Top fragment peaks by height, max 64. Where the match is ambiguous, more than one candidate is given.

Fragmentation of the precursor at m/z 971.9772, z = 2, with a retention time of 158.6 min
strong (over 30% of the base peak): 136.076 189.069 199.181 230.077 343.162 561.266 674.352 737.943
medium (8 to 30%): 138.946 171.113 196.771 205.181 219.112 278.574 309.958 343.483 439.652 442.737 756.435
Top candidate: NDIFAIGSLMDDYLGLVS (60%); alternatively something else (40%)
Neutral mass: 1941.940 Da
Peaks accounted for:
- imm Y, 136.076
- IG internal, 171.113
- FA internal, 219.112
- b2, 230.077
- b3, 343.162
- b5, 561.266
- b6, 674.352

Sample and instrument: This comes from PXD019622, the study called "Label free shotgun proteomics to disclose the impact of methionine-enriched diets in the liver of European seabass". The sample comes from Dicentrarchus labrax. Sample details: material: liver; time: 85 days of feeding. The sample was digested using trypsin. The instrument used was Q Exactive.